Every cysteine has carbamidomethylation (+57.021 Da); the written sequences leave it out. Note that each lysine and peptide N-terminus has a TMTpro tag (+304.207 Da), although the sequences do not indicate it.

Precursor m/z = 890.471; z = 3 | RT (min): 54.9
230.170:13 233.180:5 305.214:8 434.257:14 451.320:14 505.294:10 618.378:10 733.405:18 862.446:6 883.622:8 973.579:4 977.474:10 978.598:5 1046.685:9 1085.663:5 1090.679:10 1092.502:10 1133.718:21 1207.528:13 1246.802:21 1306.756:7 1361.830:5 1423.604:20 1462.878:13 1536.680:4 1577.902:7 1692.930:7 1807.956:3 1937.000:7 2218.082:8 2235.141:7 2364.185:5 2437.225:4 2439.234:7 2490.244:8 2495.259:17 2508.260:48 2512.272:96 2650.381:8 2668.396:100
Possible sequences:
- EALDEDDDTDISYKK | 99%
Mods: only the fixed ones; Formula: C97[13C]21H188N20[15N]6O42; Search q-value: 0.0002
Fragment matches: y1 451.320 | y2 883.622 | y3 1046.685 | y4 1133.718 | y5 1246.802 | y6 1361.830 | y7 1462.878 | y8 1577.902 | y9 1692.930 | y10 1807.956 | y11 1937.000 | b1 434.257 | b2 505.294 | b3 618.378 | b4 733.405 | b5 862.446 | b6 977.474 | b7 1092.502 | b8 1207.528 | b10 1423.604 | b11 1536.680 | cleaved tag 305.214

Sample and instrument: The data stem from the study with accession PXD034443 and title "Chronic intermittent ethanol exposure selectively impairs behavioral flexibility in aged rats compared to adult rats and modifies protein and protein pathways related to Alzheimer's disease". Sampled organism(s): Rattus norvegicus. Sample conditions: material: hippocampus; time: young adult (8 weeks old at start); tmt mix: ethanol gavage and water gavage rats; fraction: 14. The protein sample was treated with trypsin for digestion. Instrument for these spectra: Q Exactive HF.